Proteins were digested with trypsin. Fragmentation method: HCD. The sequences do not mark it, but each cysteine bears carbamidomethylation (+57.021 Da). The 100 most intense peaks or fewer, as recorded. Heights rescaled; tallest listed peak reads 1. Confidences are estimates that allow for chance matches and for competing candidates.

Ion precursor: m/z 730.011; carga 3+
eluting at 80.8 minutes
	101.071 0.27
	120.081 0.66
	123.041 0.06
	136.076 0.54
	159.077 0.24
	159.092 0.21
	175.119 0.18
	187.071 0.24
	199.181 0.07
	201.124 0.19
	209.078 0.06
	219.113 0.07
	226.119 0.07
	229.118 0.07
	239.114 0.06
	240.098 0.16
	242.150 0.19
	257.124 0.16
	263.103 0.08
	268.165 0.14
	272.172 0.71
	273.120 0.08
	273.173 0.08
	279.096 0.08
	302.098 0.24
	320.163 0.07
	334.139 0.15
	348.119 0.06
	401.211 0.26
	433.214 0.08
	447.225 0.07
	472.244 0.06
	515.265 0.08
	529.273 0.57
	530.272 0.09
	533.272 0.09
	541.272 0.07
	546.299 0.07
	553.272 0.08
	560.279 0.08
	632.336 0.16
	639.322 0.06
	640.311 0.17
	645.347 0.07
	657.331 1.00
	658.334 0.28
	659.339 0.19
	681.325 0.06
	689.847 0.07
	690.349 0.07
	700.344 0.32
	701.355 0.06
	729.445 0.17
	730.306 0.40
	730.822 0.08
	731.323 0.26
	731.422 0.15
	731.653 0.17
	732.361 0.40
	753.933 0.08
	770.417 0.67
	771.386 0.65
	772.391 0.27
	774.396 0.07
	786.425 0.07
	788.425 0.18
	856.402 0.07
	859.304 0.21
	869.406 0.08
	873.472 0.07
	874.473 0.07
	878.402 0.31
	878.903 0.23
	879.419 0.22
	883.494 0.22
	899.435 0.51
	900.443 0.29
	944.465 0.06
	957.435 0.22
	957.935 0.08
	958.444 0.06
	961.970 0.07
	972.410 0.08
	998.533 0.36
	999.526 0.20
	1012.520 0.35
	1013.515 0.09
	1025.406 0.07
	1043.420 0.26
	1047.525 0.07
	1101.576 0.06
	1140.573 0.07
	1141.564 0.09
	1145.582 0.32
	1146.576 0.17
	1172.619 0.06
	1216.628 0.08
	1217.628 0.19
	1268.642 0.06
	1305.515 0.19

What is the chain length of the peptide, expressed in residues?
Its length is 20 residues.

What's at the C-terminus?
Arginine, symbol R.

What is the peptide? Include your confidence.
DADEGANGELAFDLLQQEPR
Probability: 99%
Close rivals: none found

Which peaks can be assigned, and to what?
657.33 [y5+], 272.17 [y2+], 770.42 [y6+], 120.08 [imm(F)], 529.27 [y4+], 998.53 [y8+], 1145.58 [y9+], 658.33 [y5+ isotope], 101.07 [imm(Q)], 401.21 [y3+], 1043.42 [b11+], 302.10 [b3+], 187.07 [b2+], 159.08 [a2+], 883.49 [y7+], 859.30 [b9+], 659.34 [y5+ 2nd isotope], 1305.52 [b13+], 242.15 [internal-LQ], 201.12 [internal-DL-CO], 175.12 [y1+], 1146.58 [y9+ isotope], 640.31 [y5-NH3+], 257.12 [internal-QQ], 334.14 [internal-AFD], 530.27 [y4+ isotope], 1216.63 [y10+], 273.17 [y2+ isotope], 263.10 [internal-FD], 447.23 [internal-LAFD], 1025.41 [b11-H2O+], 229.12 [internal-DL], 320.16 [y5-H2O++], 639.32 [y5-H2O+]
Likely interfering peptide: FANSLVGVQQQLQAFNTYR, charge 3, m/z 728.71; its peaks: 219.11 [b2+], 533.27 [b5+], 553.27 [y4+], 632.34 [b6+], 700.34 [y5+], 788.43 [b8+], 899.44 [y7+], 1012.52 [y8+], 1140.57 [y9+], 1268.64 [y10+]